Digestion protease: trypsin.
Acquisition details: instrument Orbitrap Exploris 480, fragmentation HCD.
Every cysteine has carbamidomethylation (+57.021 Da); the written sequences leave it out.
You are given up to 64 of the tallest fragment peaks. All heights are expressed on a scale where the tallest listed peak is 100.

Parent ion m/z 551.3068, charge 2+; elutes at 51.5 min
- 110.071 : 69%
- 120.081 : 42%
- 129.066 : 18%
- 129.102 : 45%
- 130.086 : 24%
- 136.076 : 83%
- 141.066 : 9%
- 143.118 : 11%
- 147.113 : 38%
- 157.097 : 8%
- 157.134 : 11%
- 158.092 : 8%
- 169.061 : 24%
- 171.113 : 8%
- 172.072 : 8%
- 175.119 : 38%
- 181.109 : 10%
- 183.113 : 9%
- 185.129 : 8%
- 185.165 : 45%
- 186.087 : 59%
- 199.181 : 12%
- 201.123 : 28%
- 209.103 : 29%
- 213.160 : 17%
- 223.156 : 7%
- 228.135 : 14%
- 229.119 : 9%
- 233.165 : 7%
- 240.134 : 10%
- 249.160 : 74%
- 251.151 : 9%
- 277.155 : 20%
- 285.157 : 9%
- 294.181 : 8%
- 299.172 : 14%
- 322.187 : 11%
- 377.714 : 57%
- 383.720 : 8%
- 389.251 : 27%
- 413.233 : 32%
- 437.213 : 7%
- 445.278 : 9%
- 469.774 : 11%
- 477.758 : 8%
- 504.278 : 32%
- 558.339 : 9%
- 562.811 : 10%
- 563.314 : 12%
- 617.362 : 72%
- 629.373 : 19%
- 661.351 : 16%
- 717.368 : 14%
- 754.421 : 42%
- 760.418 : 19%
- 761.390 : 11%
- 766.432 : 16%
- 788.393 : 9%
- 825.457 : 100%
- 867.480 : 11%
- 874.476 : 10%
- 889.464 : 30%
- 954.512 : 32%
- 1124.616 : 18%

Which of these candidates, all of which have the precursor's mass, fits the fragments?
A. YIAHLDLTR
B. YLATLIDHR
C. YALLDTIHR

A = YIAHLDLTR.

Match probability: 0.99
Interpreted peaks: 175.119 (y1) | 389.251 (y3) | 504.278 (y4) | 617.362 (y5) | 754.421 (y6) | 377.714 (y6²⁺) | 825.457 (y7) | 413.233 (y7²⁺) | 469.774 (y8²⁺) | 277.155 (b2) | 158.092 (y1-NH3) | 249.160 (a2) | 157.134 (internal IA-CO) | 181.109 (internal AH-CO) | 185.129 (internal IA) | 201.123 (internal LD-CO) | 209.103 (internal AH) | 223.156 (internal HL-CO) | 229.119 (internal LD) | 251.151 (internal HL) | 322.187 (internal IAH) | 437.213 (internal AHLD) | 110.071 (imm. H) | 136.076 (imm. Y)